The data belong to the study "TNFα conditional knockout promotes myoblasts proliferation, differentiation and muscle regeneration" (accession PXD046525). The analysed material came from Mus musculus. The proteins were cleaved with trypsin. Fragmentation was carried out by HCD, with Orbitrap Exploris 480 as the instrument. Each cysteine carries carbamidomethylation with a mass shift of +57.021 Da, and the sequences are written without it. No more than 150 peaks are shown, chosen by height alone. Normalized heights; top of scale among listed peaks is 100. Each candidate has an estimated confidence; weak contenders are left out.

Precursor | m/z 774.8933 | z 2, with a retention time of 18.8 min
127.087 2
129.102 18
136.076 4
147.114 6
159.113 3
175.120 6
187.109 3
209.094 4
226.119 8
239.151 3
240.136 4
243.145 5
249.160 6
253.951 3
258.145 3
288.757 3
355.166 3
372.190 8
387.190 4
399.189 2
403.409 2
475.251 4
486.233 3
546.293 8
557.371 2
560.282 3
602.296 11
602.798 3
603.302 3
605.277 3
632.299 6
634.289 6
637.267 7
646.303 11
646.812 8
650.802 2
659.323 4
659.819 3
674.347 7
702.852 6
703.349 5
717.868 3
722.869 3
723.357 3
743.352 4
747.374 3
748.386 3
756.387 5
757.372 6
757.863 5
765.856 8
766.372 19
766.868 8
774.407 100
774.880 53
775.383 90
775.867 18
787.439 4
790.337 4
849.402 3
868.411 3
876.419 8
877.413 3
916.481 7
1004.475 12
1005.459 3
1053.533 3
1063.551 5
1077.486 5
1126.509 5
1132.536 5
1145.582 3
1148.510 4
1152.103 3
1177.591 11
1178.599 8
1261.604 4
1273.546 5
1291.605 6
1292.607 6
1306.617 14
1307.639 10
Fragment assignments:
y1-H2O	129.102
y1	147.114
b2-NH3	226.119
b2	243.145
y2-H2O	258.145
b3-NH3	355.166
b3	372.190
y3-NH3	387.190
y4	475.251
b4	486.233
y5	546.293
y6	674.347
y12++	717.868
p-NH3++	766.372
p-NH3++ 13C	766.868
y7	787.439
y8	916.481
y9	1063.551
b10	1145.582
y10	1177.591
y10 13C	1178.599
y11	1306.617
Rank 1: NKENFELQAAQEK
Est. probability: 0.90
Molecular formula: C66H105N19O24
Precursor error: +9.1 ppm
Explained intensity: 23%
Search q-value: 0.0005
Taxon: Mus musculus
Measured neutral mass: 1547.772 Da
Order taken from the database: Q11-E12